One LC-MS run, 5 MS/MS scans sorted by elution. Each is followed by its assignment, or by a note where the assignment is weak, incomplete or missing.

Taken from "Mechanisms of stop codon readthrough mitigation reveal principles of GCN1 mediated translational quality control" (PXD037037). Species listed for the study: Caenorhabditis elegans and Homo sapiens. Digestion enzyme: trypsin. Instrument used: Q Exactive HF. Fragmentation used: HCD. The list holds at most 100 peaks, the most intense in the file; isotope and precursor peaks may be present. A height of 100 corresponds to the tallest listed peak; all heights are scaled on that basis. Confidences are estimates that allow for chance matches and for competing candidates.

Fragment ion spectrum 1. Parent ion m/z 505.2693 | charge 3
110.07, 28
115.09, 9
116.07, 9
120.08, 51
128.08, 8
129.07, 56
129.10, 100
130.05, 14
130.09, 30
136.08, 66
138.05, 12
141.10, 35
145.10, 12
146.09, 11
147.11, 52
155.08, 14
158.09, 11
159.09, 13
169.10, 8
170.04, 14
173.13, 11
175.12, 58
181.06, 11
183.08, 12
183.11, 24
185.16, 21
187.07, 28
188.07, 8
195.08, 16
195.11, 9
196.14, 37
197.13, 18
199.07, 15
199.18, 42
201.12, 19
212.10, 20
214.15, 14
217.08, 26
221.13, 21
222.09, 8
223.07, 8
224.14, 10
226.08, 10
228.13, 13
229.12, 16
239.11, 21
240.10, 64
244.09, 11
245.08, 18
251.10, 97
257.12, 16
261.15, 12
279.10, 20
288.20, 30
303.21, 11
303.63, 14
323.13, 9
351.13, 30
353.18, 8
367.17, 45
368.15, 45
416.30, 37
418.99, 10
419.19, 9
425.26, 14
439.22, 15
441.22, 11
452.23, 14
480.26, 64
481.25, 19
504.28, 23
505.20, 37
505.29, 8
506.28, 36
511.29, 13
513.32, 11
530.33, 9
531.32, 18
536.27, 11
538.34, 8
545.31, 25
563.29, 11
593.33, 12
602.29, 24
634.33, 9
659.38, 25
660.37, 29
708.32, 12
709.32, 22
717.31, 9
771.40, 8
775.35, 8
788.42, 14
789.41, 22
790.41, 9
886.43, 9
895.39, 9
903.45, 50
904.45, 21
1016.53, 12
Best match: QQQLLNEEN[+0.9840]LRK
Assignment confidence: fairly confident
Monoisotopic mass: 1512.7896 Da
Bond coverage: 9 of 11
Annotated peaks: y1 (147.11); y2 (303.21); y3 (416.30); y4 (531.32); y5 (660.37); y6 (789.41); y7 (903.45); y7^2 (452.23); y8 (1016.53); b2 (257.12); y1-H2O (129.10); y1-NH3 (130.09); y4-H2O (513.32); y6-H2O (771.40); y7-NH3 (886.43); b2-H2O (239.11); b2-NH3 (240.10); b3-H2O (367.17); b3-NH3 (368.15); b4-H2O (480.26); b4-NH3 (481.25); b5-H2O (593.33); y6 iso1 (790.41); y7 iso1 (904.45)

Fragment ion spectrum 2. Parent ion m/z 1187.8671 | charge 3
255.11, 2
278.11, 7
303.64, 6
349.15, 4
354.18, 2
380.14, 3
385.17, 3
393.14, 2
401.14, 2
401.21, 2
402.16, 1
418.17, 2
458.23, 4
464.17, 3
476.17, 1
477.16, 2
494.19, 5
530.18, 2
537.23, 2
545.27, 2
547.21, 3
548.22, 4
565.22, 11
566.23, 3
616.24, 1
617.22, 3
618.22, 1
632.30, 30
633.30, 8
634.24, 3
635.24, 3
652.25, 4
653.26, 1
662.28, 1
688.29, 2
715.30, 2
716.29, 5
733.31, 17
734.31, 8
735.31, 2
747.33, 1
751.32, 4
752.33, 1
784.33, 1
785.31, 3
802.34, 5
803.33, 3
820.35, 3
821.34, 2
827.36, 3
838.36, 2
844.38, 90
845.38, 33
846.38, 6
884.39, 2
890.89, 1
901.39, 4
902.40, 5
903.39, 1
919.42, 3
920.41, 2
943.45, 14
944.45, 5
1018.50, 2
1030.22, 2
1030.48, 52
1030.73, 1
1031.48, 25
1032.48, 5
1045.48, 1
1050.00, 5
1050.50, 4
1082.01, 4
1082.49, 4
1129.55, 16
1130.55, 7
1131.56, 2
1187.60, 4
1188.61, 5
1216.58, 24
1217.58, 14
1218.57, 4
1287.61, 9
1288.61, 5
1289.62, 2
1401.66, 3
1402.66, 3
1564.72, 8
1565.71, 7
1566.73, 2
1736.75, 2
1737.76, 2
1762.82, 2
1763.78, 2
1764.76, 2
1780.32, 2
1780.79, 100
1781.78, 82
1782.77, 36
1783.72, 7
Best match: not identified

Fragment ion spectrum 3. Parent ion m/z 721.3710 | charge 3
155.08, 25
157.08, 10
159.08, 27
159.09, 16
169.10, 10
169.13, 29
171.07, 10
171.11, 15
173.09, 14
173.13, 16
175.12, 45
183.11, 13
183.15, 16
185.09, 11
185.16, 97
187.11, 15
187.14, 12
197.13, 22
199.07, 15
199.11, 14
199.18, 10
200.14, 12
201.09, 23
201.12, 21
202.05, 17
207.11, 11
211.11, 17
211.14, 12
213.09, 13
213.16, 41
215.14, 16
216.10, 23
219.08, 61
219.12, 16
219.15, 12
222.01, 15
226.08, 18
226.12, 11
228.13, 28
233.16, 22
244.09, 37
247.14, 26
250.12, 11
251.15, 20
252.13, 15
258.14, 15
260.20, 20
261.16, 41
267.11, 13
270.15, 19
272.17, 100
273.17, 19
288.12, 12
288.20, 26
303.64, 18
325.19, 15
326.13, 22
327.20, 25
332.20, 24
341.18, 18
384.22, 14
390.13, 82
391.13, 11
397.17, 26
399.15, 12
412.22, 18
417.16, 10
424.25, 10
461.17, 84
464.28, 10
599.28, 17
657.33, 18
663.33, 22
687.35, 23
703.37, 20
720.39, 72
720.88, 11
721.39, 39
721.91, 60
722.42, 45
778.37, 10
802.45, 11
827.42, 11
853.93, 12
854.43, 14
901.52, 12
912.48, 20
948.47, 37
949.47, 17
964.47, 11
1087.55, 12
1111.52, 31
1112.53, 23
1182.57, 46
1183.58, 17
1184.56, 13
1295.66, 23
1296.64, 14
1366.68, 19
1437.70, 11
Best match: VINEPTAAALAYGLDK[+57.0215]SEDK
Assignment confidence: leaning
Annotated peaks: y5 (663.33); y6 (778.37); y8 (948.47); y9 (1111.52); y10 (1182.57); y11 (1295.66); y12 (1366.68); y13 (1437.70); y16^2 (853.93); b2 (213.16); b3 (327.20); a2 (185.16); y16^2 iso1 (854.43); y8 iso1 (949.47); y9 iso1 (1112.53); y10 iso1 (1183.58)

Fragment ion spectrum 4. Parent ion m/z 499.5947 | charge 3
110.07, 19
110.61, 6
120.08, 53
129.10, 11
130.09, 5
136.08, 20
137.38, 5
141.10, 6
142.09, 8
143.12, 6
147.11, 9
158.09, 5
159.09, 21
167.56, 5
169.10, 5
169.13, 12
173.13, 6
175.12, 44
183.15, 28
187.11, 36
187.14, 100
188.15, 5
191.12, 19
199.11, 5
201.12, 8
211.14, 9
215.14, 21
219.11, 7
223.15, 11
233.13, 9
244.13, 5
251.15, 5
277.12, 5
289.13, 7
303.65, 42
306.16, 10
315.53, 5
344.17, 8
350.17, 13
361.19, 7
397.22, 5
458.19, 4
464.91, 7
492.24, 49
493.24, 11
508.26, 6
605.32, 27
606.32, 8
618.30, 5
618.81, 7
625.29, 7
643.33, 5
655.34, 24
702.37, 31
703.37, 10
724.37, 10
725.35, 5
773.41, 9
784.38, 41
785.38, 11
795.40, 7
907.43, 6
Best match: AFYK[+58.0055]GVAPLWMR
Assignment confidence: leaning
Annotated peaks: y1 (175.12); y2 (306.16); y3 (492.24); y4 (605.32); y5 (702.37); y6 (773.41); b2 (219.11); b5 (625.29); b6 (724.37); b7 (795.40); y1-NH3 (158.09); y2-NH3 (289.13); a2 (191.12); internal PLW (397.22); imm. F (120.08); imm. Y (136.08); imm. W (159.09); y3 iso1 (493.24); y4 iso1 (606.32); y5 iso1 (703.37)

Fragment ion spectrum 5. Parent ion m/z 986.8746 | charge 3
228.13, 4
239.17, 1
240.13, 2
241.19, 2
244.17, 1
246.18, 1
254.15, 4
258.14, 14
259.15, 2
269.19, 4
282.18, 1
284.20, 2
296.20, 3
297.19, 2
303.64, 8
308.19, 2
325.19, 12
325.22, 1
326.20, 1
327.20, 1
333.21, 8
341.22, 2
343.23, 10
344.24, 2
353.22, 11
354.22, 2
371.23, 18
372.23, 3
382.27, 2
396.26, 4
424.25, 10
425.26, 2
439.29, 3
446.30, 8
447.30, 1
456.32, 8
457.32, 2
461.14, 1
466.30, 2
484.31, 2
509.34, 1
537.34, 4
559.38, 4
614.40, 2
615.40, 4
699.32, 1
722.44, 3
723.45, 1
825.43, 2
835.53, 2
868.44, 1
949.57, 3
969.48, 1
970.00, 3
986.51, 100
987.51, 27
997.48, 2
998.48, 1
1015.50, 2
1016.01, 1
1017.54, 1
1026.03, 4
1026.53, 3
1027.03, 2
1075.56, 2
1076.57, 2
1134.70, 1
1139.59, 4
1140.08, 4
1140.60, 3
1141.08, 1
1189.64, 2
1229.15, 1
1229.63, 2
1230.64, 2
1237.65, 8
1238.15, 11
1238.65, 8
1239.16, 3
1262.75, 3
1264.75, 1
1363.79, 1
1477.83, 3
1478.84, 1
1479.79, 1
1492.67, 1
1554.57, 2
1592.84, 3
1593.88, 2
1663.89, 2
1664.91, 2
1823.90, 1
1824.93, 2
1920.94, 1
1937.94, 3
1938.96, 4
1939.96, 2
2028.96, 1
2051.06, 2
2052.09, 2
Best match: ISLGLPVGAVINC[+57.0215]ADNTGAK[+58.0055]NLYIISVK
Assignment confidence: leaning
Annotated peaks: y2 (246.18); y3 (333.21); y4 (446.30); y5 (559.38); y6 (722.44); y7 (835.53); y8 (949.57); y14 (1593.88); y16 (1824.93); y17^2 (970.00); y22^2 (1189.64); b4 (371.23); b5 (484.31); b12 (1134.70); b19 (1823.90); y17-H2O (1920.94); y18-H2O^2 (1017.54); y23-H2O^2 (1229.15); y23-NH3^2 (1229.63); b3-H2O (296.20); b4-H2O (353.22); b5-H2O (466.30); a4 (343.23); a5 (456.32); precursor^2 (1479.79); internal VGA (228.13); internal SLG-H2O (240.13); internal PVG (254.15); internal SLG (258.14); internal LGL (284.20); internal PVGA (325.19); internal VIN (327.20); internal GAVI (341.22); internal PVGAV (424.25); internal NC[+57.0215]AD (461.14); internal PVGAVI (537.34); internal SLG iso1 (259.15); a4 iso1 (344.24); b4-H2O iso1 (354.22); b4 iso1 (372.23); internal PVGAV iso1 (425.26); y4 iso1 (447.30); a5 iso1 (457.32); y6 iso1 (723.45)